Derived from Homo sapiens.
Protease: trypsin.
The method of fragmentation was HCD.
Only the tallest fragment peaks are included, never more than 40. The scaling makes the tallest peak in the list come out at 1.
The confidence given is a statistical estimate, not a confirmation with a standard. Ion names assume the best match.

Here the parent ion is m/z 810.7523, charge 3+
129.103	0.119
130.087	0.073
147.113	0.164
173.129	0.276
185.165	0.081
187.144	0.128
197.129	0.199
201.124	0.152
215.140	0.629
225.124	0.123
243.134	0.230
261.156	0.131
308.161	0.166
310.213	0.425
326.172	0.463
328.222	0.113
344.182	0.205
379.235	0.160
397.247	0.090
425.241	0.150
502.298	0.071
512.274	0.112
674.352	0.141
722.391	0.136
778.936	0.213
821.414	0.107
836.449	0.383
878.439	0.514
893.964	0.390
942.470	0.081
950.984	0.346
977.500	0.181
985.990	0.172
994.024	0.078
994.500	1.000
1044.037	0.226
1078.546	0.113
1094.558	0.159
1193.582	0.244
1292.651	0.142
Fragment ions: 129.103 [y1-H2O], 130.087 [y1-NH3], 147.113 [y1], 173.129 [int TV-CO], 201.124 [int TV], 215.140 [a2], 225.124 [b2-H2O], 243.134 [b2], 326.172 [b3-H2O], 344.182 [b3], 425.241 [b4-H2O], 512.274 [b5-H2O], 722.391 [y13²⁺], 778.936 [y14²⁺], 836.449 [y15²⁺], 893.964 [y16²⁺], 942.470 [y17-NH3²⁺], 950.984 [y17²⁺], 985.990 [y18-NH3²⁺], 994.500 [y18²⁺], 1044.037 [y19²⁺], 1094.558 [y20²⁺]
Peptide: ELTVSNN(deam)DINEAGVRVLC(cam)QGLK (confidence 85%); alternatively other (confidence 15%)
Modifications: deamidation on N7 and carbamidomethylation on C18; Theoretical neutral mass: 2429.2220 Da; Mass error: +5.4 ppm; Matched intensity: 65%; Cleavages seen: 9 of 21; Measured neutral mass: 2429.235 Da; Stretches of unproven order: E1-L2, N10-L21